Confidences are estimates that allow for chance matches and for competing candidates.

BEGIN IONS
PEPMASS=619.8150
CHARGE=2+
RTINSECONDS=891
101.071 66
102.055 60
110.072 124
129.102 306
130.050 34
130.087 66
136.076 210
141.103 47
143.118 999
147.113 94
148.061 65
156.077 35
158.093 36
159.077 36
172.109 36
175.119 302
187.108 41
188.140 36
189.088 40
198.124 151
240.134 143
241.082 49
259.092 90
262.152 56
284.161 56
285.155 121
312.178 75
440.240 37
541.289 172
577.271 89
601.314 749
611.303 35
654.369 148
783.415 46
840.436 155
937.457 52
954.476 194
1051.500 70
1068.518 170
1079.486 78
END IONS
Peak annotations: 101.071 immonium Q, 102.055 immonium E, 110.072 immonium H, 143.118 a1+, 158.093 y1-NH3+, 175.119 y1+, 285.155 b2+, 312.178 y2+, 440.240 y3+, 541.289 y4+, 611.303 prec-NH3++, 654.369 y5+, 783.415 y6+, 840.436 y7+, 937.457 y8-NH3+, 954.476 y8+, 1051.500 y9-NH3+, 1068.518 y9+
Peptide: (cam)-LNNGEITQHR
Certainty: 0.85
Also possible: something unlisted (confidence 0.15)
Modified residues: carbamidomethylation on the N-terminus
Chemical formula: C50H83N19O18
Theoretical neutral mass: 1237.6163 Da
Error: -0.7 ppm
Share of listed intensity explained: 53%
Bonds covered: 9 of 9
Measured neutral mass: 1237.615 Da
Order not shown by the fragments: none

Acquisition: Enzyme used for proteolysis: trypsin. Measured on Q Exactive HF-X.